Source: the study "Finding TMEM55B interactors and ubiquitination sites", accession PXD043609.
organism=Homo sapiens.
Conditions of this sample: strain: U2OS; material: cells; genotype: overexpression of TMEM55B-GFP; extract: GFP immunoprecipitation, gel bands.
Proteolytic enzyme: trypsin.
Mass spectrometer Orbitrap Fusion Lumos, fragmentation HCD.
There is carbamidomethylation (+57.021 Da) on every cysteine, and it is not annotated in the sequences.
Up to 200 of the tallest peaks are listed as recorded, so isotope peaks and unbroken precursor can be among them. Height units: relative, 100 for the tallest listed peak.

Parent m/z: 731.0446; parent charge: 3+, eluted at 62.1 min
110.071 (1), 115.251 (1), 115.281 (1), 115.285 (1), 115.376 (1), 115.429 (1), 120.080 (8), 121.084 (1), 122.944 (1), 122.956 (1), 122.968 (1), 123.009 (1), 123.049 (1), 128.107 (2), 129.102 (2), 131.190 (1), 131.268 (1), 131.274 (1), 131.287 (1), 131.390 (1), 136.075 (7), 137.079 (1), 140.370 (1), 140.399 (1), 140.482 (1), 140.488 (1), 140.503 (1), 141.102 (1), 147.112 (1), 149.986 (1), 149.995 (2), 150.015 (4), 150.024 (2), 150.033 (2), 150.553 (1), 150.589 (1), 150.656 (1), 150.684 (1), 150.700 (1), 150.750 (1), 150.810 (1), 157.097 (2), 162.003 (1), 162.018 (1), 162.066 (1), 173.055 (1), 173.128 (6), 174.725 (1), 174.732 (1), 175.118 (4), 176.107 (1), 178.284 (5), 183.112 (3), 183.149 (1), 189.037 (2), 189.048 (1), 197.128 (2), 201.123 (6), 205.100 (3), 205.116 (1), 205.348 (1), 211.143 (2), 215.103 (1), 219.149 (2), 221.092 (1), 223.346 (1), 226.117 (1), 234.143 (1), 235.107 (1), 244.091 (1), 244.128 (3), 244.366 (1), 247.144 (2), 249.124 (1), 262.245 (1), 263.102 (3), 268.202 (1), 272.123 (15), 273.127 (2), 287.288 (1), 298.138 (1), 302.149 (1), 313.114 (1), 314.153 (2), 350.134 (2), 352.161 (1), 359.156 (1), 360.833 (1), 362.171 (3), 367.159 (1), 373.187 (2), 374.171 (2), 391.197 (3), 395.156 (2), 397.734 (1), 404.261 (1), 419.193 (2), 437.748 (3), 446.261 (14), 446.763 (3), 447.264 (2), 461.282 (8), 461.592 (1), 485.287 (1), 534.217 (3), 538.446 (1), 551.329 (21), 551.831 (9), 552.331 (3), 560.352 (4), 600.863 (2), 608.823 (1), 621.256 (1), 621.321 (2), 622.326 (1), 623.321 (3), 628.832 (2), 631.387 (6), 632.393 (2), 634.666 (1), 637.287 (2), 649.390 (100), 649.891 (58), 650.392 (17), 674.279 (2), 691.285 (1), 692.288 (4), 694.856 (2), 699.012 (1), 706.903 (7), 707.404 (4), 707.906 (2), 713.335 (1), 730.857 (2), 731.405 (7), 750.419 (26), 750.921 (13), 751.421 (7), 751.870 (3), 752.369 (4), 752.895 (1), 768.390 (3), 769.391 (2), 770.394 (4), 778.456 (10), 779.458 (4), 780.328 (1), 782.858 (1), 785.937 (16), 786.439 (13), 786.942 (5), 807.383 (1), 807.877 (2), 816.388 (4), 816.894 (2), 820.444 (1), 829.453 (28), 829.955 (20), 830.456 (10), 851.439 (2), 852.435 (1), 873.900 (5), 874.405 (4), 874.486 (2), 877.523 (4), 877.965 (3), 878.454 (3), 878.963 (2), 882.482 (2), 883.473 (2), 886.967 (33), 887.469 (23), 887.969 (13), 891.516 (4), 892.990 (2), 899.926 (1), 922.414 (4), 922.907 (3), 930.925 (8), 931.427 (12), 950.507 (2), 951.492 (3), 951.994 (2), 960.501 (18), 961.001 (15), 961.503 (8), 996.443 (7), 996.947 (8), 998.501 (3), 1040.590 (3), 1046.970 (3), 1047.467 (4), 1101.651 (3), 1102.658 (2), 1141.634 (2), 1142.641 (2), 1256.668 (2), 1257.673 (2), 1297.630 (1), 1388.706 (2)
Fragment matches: 175.118 y1 +R, 397.734 y7²⁺, 891.516 y8 +P, 446.261 y8²⁺, 1101.651 y10 +PL, 551.329 y10²⁺, 600.863 y11²⁺ +V, 649.390 y12²⁺ +P, 706.903 y13²⁺ +D, 750.419 y14²⁺ +S, 785.937 y15²⁺ +A, 829.453 y16²⁺ +S, 886.967 y17²⁺ +D, 960.501 y18²⁺ +F, 173.055 b2 +GD, 272.123 b3 +V, 419.193 b4 +F, 534.217 b5 +D, 621.256 b6 +S, 692.288 b7 +A, 874.486 y8-NH3, 437.748 y8-NH3²⁺, 820.444 y16-H2O²⁺, 877.965 y17-H2O²⁺, 878.454 y17-NH3²⁺, 951.492 y18-H2O²⁺, 674.279 b7-H2O, 244.128 a3, 391.197 a4, 183.149 PL-CO internal, 197.128 PV internal, 211.143 PL internal, 215.103 DV internal, 219.149 VF-CO internal, 235.107 FD-CO internal, 247.144 VF internal, 263.102 FD internal, 350.134 FDS internal, 362.171 DVF internal, 120.080 Imm-F, 121.084 Imm-F M+1, 273.127 b3 M+1, 446.763 y8²⁺ M+1, 447.264 y8²⁺ M+2, 551.831 y10²⁺ M+1, 552.331 y10²⁺ M+2, 649.891 y12²⁺ M+1, 650.392 y12²⁺ M+2, 707.404 y13²⁺ M+1, 707.906 y13²⁺ M+2, 750.921 y14²⁺ M+1, 751.421 y14²⁺ M+2, 786.439 y15²⁺ M+1, 786.942 y15²⁺ M+2, 829.955 y16²⁺ M+1, 830.456 y16²⁺ M+2, 878.963 y17-NH3²⁺ M+1, 887.469 y17²⁺ M+1, 887.969 y17²⁺ M+2, 951.994 y18-H2O²⁺ M+1, 961.001 y18²⁺ M+1, 961.503 y18²⁺ M+2, 1102.658 y10 M+1
Peptide: GDVFDSASDPVPLPPARPPTR
Confidence: secure, 99%
Close rivals: none in contention
Modified residues: none; Chemical formula: C97H151N27O31; Monoisotopic mass: 2190.1069 Da; Mass error: +2.3 ppm; Share of listed intensity explained: 66%; Cleavages seen: 13 of 20; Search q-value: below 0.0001; Protein match: E3 ubiquitin-protein ligase CBL-B (CBLB, Q13191); Measured neutral mass: 2190.112 Da